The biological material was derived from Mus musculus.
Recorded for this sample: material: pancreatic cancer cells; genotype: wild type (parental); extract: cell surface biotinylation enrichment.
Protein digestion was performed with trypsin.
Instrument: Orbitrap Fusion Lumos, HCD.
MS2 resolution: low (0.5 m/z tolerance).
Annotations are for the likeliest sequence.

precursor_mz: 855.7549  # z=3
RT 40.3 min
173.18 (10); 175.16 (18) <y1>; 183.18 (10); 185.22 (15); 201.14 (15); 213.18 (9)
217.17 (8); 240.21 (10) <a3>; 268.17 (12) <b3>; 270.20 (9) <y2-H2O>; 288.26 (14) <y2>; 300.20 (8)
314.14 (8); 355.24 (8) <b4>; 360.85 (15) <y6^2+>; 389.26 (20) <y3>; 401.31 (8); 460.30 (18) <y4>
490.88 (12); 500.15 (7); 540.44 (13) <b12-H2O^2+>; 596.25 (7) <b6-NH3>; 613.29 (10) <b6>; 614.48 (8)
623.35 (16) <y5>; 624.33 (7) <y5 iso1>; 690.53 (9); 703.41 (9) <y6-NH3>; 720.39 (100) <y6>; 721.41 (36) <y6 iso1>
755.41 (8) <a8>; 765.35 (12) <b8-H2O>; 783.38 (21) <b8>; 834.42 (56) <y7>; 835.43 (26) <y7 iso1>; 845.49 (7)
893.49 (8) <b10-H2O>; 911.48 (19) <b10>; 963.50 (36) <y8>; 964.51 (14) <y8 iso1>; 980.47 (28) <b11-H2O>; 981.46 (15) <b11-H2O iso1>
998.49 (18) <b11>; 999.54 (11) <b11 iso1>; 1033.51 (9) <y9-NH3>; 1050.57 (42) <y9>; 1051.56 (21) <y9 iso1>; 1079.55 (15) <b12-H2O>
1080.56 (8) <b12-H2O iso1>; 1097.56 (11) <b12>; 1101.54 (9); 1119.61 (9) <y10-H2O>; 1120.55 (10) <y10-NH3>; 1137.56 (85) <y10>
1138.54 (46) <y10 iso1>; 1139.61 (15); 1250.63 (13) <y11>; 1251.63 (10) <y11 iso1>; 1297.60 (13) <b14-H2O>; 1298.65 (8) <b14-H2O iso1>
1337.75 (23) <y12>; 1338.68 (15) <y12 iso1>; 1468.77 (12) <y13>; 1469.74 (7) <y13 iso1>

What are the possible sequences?
GPISEEGLGASVMSLSSENPYATIR
Confidence: almost certain, 99%

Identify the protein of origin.
Platelet endothelial aggregation receptor 1 (Pear1, Q8VIK5), residues 903 to 927.

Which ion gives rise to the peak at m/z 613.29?
m/z 613.29 is assigned as b6, that is, the first 6 residues (GPISEE), charge 1+.

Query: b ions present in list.
b3, b4, b6, b8, b10, b11 and b12.

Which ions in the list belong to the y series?
y1, y2, y3, y4, y5, y6, y7, y8, y9, y10, y11, y12 and y13.